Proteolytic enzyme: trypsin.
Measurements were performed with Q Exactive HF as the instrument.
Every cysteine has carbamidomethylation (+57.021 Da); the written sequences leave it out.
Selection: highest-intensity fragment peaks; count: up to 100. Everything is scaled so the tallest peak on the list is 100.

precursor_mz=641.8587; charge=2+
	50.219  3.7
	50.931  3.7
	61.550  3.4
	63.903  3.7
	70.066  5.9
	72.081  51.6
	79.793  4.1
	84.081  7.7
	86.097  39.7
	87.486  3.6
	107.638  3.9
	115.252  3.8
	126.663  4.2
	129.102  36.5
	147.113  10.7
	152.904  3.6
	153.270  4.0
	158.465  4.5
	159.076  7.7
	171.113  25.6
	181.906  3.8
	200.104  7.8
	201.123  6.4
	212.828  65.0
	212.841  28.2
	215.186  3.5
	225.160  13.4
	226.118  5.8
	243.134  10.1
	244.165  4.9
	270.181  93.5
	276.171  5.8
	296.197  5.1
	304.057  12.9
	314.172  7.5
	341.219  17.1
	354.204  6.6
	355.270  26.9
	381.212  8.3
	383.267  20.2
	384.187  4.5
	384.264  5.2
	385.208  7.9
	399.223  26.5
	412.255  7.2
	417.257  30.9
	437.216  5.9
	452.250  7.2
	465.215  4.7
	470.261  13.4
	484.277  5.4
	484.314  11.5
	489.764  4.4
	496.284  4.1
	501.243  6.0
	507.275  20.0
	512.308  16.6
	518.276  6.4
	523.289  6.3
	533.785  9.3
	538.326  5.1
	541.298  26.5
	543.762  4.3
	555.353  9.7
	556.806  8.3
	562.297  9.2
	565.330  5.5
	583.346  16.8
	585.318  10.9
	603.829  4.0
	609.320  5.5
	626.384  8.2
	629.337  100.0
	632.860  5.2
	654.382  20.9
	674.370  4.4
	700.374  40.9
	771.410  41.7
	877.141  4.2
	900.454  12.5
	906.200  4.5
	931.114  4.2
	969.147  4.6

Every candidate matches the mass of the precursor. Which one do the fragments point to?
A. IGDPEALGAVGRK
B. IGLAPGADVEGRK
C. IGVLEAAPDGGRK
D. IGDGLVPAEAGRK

C.

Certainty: 99%
Labelled peaks:
* 629.34 = y6+
* 270.18 = b3+
* 72.08 = Imm-V
* 771.41 = y8+
* 700.37 = y7+
* 86.10 = Imm-L/I
* 129.10 = y1-H2O+
* 417.26 = y4+
* 355.27 = a4+
* 399.22 = GVLE internal
* 171.11 = b2+
* 654.38 = b7+
* 383.27 = b4+
* 507.28 = y10++
* 583.35 = b6+
* 512.31 = b5+
* 900.45 = y9+
* 484.31 = a5+
* 585.32 = y12++
* 147.11 = y1+
* 243.13 = LE internal
* 555.35 = a6+
* 556.81 = y11++
* 626.38 = a7+
* 385.21 = LEAA internal
* 84.08 = Imm-K-NH3
* 314.17 = LEA internal
* 70.07 = Imm-P
* 565.33 = b6-H2O+
* 632.86 = precursor-H2O++